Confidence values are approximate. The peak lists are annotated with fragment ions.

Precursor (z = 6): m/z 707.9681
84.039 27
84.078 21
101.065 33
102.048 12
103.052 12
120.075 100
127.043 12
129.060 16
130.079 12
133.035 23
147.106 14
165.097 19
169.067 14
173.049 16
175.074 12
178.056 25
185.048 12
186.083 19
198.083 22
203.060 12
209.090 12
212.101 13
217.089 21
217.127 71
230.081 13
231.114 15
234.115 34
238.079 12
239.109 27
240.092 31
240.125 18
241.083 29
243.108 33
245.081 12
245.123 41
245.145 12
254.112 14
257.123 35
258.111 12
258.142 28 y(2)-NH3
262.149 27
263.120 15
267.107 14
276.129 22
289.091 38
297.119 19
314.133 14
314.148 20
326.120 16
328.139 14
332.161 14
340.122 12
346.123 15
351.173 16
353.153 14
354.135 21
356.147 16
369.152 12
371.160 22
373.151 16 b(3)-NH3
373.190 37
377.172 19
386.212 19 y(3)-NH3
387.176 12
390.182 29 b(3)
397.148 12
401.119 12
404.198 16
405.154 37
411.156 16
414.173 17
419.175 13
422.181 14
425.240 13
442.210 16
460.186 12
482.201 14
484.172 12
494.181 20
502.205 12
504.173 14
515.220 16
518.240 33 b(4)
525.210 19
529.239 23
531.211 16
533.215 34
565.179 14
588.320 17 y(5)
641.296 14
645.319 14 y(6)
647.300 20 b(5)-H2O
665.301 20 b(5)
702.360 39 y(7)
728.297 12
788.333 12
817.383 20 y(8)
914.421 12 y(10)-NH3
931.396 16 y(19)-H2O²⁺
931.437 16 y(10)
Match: NFQQFFGDDSPFC[+57.0215]QEGSPFQSSPFC[+57.0215]QGGQGGN[+0.9840]GGGQQQK (toss-up, 60%)

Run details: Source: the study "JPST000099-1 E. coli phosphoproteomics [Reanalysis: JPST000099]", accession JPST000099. Sample organism: Escherichia coli. Recorded for this sample: extract: phosphopeptide enrichment. Enzymatic digestion was performed using trypsin. Data acquired on TripleTOF 5600.